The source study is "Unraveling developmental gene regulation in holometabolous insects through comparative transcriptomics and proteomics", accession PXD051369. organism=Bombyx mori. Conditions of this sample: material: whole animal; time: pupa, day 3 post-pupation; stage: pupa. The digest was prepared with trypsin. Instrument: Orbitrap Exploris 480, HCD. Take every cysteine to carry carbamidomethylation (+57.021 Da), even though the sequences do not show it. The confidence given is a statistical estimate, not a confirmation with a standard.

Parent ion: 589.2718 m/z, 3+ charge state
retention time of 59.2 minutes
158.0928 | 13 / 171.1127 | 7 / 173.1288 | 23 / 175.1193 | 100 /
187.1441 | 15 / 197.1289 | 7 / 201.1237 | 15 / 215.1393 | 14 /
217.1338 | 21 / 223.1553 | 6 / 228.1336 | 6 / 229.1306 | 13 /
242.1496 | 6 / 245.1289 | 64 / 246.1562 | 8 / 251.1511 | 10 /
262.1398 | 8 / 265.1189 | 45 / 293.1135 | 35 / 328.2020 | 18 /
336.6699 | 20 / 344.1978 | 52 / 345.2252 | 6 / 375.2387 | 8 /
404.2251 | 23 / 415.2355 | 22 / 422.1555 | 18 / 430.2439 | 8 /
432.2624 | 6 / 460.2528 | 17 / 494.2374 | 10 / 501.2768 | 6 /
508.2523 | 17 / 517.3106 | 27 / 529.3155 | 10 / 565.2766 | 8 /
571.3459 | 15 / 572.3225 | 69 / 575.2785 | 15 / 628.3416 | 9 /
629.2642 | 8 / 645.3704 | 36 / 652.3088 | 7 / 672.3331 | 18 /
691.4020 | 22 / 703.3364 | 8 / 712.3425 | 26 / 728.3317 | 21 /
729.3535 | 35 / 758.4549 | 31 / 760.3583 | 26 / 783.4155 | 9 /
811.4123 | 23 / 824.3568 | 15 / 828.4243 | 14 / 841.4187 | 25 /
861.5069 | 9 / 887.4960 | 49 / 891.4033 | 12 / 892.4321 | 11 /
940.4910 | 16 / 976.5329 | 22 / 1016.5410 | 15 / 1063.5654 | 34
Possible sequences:
#1 HLEQFGVMGDSATAM(ox)R (prob. 98%)
Molecular formula: C73H116N22O25S2 | Theoretical neutral mass: 1764.7923 Da | Residues whose order the peaks leave open: H1-L2, E3-Q4, F5-G6, G9-D10, T13-M15
Annotation: y1-NH3 (158.0928), y1 (175.1193), a2 (223.1553), b2 (251.1511), y4-CH4SO (430.2439), y4 (494.2374), y5-CH4SO (501.2768), b4 (508.2523), y5 (565.2766), y6 (652.3088), y7-CH4SO (703.3364), b6 (712.3425), y8-CH4SO (760.3583), a7 (783.4155), b7 (811.4123), y8 (824.3568), y9-CH4SO (891.4033)